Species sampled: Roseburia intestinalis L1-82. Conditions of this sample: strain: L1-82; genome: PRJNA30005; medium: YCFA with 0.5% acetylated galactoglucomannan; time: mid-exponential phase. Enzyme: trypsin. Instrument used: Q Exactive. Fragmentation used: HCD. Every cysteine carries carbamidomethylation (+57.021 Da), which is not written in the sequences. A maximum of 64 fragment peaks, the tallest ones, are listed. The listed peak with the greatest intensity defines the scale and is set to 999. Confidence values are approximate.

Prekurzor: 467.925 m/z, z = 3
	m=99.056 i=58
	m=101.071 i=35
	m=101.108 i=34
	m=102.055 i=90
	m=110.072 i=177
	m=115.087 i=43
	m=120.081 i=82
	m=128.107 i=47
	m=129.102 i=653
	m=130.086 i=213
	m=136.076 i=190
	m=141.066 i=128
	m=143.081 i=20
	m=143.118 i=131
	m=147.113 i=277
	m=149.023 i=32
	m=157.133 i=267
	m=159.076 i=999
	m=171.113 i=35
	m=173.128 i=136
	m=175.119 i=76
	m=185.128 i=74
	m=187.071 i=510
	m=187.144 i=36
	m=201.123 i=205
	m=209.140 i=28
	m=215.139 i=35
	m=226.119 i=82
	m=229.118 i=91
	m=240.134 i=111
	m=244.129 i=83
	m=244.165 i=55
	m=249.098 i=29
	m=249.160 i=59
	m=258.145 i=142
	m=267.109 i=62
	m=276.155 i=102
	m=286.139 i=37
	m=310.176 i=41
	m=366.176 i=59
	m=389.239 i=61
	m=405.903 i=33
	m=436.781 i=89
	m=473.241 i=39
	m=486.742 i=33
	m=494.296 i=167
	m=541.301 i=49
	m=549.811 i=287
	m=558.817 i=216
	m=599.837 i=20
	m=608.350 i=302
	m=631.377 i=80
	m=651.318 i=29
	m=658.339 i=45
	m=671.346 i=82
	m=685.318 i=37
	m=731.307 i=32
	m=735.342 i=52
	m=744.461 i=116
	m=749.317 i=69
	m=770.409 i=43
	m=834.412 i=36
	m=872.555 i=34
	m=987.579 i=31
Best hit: DAVEDKLNKLEK (prob. 99%)
Modified residues: none
Chemical formula: C60H104N16O22
Monoisotopic mass: 1400.7511 Da
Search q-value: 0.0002
Protein match: Ribosome hibernation promoting factor (raiA, C7G8P2)
Position in protein: 18-29
Organism: Roseburia intestinalis
Order not fixed by the main ion series: D1-A2, N8-K9
Matched peaks:
  147.11 y1+
  276.16 y2+
  389.24 y3+
  631.38 y5+
  744.46 y6+
  872.56 y7+
  436.78 y7++
  987.58 y8+
  494.30 y8++
  558.82 y9++
  608.35 y10++
  405.90 y10+++
  187.07 b2+
  286.14 b3+
  129.10 y1-H2O+
  130.09 y1-NH3+
  549.81 y9-H2O++
  599.84 y10-NH3++
  159.08 a2+
  258.15 a3+
  143.12 internal-AV-CO
  171.11 internal-AV
  201.12 internal-VE-CO
  229.12 internal-VE
  244.13 internal-DK
  101.11 imm K
  102.06 imm E